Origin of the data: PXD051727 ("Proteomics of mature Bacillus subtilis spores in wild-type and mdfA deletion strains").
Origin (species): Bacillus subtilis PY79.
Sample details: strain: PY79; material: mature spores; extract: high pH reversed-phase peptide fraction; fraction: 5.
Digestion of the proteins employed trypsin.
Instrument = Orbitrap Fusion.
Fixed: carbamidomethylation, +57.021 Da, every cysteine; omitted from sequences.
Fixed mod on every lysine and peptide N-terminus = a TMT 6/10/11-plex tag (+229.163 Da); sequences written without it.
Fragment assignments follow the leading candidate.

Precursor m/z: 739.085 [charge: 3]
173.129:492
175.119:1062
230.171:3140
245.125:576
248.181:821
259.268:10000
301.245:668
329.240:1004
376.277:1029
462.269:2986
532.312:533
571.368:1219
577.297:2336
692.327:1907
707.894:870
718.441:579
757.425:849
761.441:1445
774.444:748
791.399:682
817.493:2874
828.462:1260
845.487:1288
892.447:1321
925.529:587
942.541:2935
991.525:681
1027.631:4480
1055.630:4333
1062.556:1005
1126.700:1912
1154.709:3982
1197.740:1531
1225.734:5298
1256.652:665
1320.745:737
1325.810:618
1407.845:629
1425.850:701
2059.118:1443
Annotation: 175.119: y1+ +R | 462.269: y4+ +SIS | 577.297: y5+ +D | 774.444: b4+ | 845.487: b5+ +A | 942.541: b6+ +P | 1055.630: b7+ +I | 1225.734: b9+ +VA | 1425.850: b11+ +VT | 245.125: y2-NH3+ | 532.312: b2-NH3+ | 757.425: b4-NH3+ | 828.462: b5-NH3+ | 1407.845: b11-H2O+ | 817.493: a5+ | 1027.631: a7+ | 1197.740: a9+ | 230.171: cleaved tag
Proposed sequence: YRPQAPIVAVTVNDSISR, very strong
Modifications: only the fixed ones
Formula: C95[13C]4H164N27[15N]O29
Monoisotopic mass: 2214.2324 Da
Explained intensity: 53%
Species: Bacillus subtilis
Measured neutral mass: 2214.233 Da